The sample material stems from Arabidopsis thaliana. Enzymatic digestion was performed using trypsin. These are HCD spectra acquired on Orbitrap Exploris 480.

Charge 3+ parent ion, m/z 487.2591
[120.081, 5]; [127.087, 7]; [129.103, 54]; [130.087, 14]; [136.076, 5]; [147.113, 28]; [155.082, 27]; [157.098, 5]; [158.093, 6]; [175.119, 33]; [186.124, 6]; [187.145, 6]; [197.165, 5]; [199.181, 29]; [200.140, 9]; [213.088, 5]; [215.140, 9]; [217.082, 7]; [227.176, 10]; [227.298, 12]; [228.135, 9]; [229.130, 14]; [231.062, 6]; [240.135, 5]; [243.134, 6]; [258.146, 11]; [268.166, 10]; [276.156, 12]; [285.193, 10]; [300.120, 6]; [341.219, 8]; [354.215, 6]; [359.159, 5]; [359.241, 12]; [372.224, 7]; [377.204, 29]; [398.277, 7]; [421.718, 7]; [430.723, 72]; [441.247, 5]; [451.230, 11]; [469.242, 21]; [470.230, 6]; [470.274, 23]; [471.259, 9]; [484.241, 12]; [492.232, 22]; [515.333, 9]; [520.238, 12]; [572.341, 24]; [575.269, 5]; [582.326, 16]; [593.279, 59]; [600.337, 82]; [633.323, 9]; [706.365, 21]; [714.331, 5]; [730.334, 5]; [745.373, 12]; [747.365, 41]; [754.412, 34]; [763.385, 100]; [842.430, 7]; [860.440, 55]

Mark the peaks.
y1 at 147.11 | y2 at 276.16 | y3 at 377.20 | y4 at 492.23 | y5 at 593.28 | y6 at 706.37 | y7 at 763.39 | y8 at 860.44 | y8^2+ at 430.72 | b2 at 186.12 | b3 at 285.19 | b4 at 372.22 | b6 at 600.34 | b8 at 754.41 | y1-H2O at 129.10 | y1-NH3 at 130.09 | y2-H2O at 258.15 | y5-H2O at 575.27 | y7-H2O at 745.37 | y8-H2O at 842.43 | y8-H2O^2+ at 421.72 | b3-NH3 at 268.17 | b4-H2O at 354.22 | b5-H2O at 469.24 | b5-NH3 at 470.23 | b6-H2O at 582.33 | a6 at 572.34 | internal PG-CO at 127.09 | internal PG at 155.08 | internal GV at 157.10 | internal LT-CO at 187.15 | internal LT at 215.14 | internal TD at 217.08 | internal GVSD at 359.16 | internal PGLTD at 484.24

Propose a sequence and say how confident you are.
KGVSDLPGLTDTEK [99%]

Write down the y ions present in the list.
y1, y2, y3, y4, y5, y6, y7 and y8.